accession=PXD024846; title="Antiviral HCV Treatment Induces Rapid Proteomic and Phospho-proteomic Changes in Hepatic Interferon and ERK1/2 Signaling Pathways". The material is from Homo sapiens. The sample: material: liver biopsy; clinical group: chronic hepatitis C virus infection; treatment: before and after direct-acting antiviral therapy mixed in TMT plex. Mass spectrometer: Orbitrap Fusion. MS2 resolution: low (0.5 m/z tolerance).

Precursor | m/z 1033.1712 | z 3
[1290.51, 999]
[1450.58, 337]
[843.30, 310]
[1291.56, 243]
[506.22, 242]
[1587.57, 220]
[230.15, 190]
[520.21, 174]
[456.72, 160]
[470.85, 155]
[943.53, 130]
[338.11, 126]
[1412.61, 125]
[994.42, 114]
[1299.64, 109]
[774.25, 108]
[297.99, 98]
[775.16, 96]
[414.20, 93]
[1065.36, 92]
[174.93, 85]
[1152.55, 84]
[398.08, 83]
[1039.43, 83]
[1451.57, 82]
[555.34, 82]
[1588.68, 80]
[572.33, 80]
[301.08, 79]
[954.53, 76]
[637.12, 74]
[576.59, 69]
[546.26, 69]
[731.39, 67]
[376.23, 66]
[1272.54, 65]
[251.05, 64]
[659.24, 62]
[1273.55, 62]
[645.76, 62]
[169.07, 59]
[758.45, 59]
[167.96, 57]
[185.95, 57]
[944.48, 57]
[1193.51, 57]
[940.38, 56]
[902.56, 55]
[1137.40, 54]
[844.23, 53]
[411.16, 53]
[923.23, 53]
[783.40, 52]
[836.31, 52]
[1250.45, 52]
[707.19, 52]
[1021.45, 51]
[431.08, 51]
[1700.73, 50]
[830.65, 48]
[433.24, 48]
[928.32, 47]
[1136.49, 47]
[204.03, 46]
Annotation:
174.93,y1 +R
338.11,y2 +Y
637.12,y5 +GLE
836.31,y7 +AQ
994.42,y9 +GT
1065.36,y10 +A
1136.49,y11 +A
1193.51,y12 +G
1290.51,y13 +P
645.76,y13++
1450.58,y14 +C(+57.02)
1587.57,y15 +H
1700.73,y16 +I
301.08,b1 +(+229.16)-A
414.20,b2 +L
572.33,b4 +GT
659.24,b5 +S
774.25,b6 +D
1137.40,b9 +S(+79.97)PV
1250.45,b10 +L
1272.54,y13-H2O
843.30,b7-H3PO4
923.23,b7-H2O
940.38,b8-H3PO4
1039.43,b9-H3PO4
1152.55,b10-H3PO4
1299.64,b11-H3PO4
1412.61,b12-H3PO4
520.21,b9-H3PO4++ or b8++
844.23,b7-H3PO4 isotope
1273.55,y13-H2O isotope
1291.56,y13 isotope
1451.57,y14 isotope
1588.68,y15 isotope
Best candidate: (+229.16)-ALGTSDS(+79.97)PVLFIHC(+57.02)PGAAGTAQGLEYR, probability 95%
PTMs: a TMT 6/10/11-plex tag on the N-terminus, phosphorylation on S7 and carbamidomethylation on C14 | Calculated monoisotopic mass: 3096.4943 Da | Precursor mass error: -0.8 ppm | Explained intensity: 64%